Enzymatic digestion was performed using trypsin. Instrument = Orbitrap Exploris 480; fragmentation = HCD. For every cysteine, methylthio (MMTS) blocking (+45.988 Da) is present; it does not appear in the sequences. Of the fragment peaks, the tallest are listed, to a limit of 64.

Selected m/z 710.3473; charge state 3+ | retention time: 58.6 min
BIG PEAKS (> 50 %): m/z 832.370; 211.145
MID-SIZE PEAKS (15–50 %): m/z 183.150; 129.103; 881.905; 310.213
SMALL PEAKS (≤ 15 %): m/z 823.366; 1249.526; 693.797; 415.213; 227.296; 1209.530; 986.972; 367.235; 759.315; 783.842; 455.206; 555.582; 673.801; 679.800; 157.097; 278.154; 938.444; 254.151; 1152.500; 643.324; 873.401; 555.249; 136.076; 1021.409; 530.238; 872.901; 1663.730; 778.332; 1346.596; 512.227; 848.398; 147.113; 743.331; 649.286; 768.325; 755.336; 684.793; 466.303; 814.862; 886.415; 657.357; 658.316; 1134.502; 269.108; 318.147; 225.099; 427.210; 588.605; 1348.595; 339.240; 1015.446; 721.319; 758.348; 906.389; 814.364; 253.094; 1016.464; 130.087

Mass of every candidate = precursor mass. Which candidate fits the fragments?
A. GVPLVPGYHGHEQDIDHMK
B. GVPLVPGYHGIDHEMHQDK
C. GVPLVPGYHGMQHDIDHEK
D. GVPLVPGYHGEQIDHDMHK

Which one? A, GVPLVPGYHGHEQDIDHMK. Matched b and y ions per candidate: 23 for A, 16 for B, 16 for C and 18 for D.

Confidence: 99%
Peak annotations:
129.10,a2+
130.09,y1-NH3+
136.08,immonium Y
147.11,y1+
157.10,b2+
183.15,internal-PL-CO
211.15,internal-PL
225.10,internal-DH-CO
253.09,internal-DH
254.15,b3+
269.11,internal-HM
278.15,y2+
310.21,internal-VPL
318.15,internal-PGY
339.24,a4+
367.24,b4+
415.21,y3+
455.21,internal-PGYH
466.30,b5+
512.23,y4-H2O+
530.24,y4+
643.32,y5+
649.29,internal-PGYHGH
658.32,y17+++
673.80,y11++
755.34,y12++
758.35,y6+
783.84,y13++
823.37,y14-H2O++
832.37,y14++
872.90,y15-H2O++
873.40,y15-H2O++ iso1
881.91,y15++
886.42,y7+
938.44,y16++
986.97,y17++
1015.45,y8+
1134.50,y9-H2O+
1152.50,y9+
1209.53,y10+
1346.60,y11+
1663.73,y14+